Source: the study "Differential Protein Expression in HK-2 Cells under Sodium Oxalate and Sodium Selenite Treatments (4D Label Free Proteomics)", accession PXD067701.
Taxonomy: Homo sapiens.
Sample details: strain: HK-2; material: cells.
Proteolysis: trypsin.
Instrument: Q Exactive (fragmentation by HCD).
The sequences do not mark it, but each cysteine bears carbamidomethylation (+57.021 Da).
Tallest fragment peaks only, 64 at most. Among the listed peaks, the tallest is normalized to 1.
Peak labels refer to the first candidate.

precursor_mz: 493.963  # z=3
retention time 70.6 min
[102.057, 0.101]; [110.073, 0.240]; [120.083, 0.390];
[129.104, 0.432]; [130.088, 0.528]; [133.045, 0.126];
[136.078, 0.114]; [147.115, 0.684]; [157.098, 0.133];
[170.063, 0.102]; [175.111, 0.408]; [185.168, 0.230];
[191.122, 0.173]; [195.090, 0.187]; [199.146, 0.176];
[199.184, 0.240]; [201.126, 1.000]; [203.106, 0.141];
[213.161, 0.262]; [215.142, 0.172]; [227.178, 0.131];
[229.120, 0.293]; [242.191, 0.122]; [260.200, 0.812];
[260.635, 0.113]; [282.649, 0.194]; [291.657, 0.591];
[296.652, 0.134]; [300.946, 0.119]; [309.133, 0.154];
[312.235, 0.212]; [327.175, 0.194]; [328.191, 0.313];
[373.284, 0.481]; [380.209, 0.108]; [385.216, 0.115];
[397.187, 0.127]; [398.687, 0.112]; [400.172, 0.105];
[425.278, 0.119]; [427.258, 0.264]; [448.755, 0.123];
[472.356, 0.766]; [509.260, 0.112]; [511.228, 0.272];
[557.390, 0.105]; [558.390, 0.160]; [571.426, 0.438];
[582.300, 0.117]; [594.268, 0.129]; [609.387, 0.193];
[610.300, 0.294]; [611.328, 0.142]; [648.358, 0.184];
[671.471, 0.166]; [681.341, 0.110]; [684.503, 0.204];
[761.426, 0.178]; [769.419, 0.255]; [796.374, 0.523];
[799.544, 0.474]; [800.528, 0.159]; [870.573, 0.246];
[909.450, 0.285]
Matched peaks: y1 at 147.115 | y2 at 260.200 | y3 at 373.284 | y4 at 472.356 | y5 at 571.426 | y6 at 684.503 | y7 at 799.544 | y8 at 870.573 | b2 at 203.106 | b4 at 397.187 | b5 at 511.228 | b6 at 610.300 | b7 at 681.341 | b8 at 796.374 | b8++ at 398.687 | b9 at 909.450 | y1-H2O at 129.104 | y1-NH3 at 130.088 | y2-H2O at 242.191 | b6-H2O++ at 296.652 | a2 at 175.111 | LV-CO internal at 185.168 | GH internal at 195.090 | VV internal at 199.146 | IL-CO internal at 199.184 | DL-CO internal at 201.126 | LV internal at 213.161 | IL internal at 227.178 | DL internal at 229.120 | GHN internal at 309.133 | DLV internal at 328.191 | DLVV internal at 427.258 | imm H at 110.073
Peptide: TTGHNVADLVVILK
Chance of being right: 0.99
PTMs: none
Molecular formula: C66H114N18O20
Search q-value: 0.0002
Taxon: Homo sapiens
Neutral mass: 1478.867 Da